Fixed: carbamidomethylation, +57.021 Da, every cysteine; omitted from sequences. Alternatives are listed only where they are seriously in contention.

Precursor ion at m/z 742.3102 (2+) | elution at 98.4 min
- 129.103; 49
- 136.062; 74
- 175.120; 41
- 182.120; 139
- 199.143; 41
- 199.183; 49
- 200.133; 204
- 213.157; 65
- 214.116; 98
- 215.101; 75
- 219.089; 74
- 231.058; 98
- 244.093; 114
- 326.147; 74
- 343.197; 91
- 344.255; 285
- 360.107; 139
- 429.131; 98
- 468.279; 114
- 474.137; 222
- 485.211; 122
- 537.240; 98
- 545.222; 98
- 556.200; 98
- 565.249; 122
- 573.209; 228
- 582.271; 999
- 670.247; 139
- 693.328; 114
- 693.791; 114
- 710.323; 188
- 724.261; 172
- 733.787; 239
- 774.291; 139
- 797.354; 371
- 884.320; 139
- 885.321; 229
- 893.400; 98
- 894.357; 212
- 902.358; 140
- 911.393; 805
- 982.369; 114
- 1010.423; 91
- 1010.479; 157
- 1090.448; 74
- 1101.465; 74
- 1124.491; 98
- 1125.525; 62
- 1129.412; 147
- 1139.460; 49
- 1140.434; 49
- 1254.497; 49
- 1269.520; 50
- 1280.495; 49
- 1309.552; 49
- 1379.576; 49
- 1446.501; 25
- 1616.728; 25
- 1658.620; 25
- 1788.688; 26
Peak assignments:
y1+ +R: 175.120
y3+ +FM(diox): 485.211
y4+ +P: 582.271
y5+ +Q: 710.323
y6+ +S: 797.354
y7+ +N: 911.393
y8+ +V: 1010.479
y9+ +N: 1124.491
b2+ +DD: 231.058
b3+ +E: 360.107
b4+ +N: 474.137
b5+ +V: 573.209
b7+ +NS: 774.291
b8+ +Q: 902.358
y4-NH3+: 565.249
y7-H2O+: 893.400
y7-NH3+: 894.357
b8-H2O+: 884.320
b8-NH3+: 885.321
b9-NH3+: 982.369
b10-NH3+: 1129.412
prec-NH3++: 733.787
int(NV): 214.116
Sequences that fit:
#1 DDENVNSQPFM(diox)R: strong, 85%
#2 something unlisted: very weak, 15%
Elemental formula: C59H90N18O25S
Precursor error: +0.9 ppm
Observed mass: 1482.606 Da

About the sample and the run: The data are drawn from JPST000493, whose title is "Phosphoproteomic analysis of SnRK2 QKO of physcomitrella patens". Sample details: organism: Physcomitrella patens. Proteins were cut into peptides with trypsin. Which instrument? TripleTOF 5600.